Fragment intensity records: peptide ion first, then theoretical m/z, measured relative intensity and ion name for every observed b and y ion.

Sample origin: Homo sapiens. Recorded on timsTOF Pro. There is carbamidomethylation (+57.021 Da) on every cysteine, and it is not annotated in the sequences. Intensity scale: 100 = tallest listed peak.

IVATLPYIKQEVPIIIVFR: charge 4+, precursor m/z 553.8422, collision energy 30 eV
213.1598 41 b2
322.1874 17 y2
421.2558 100 y3
429.2840 65 y7++
534.3398 73 y4
628.8661 70 b11++
647.4239 66 y5
758.4447 15 b7
760.5080 16 y6
857.5607 92 y7
858.0164 68 y14++
1256.7249 24 b11

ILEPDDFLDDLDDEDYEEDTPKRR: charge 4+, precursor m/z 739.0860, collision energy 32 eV
356.2180 53 b3
451.2462 79 y7++
453.2708 32 b4
459.3150 18 y3
568.2977 100 b5
597.2991 75 y9++
654.8126 7 y10++
657.4155 20 y5
683.3246 67 b6
719.3339 7 y11++
776.8474 33 y12++
830.3931 45 b7
834.3608 91 y13++
890.9028 41 y14++
943.4771 49 b8
948.4163 24 y15++
1005.9298 87 y16++
1062.4718 58 y17++
1173.5310 33 b10

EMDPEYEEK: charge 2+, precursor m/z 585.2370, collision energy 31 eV
261.0904 94 b2
405.1980 81 y3
568.2613 83 y4
697.3039 91 y5
794.3567 100 y6
909.3836 62 y7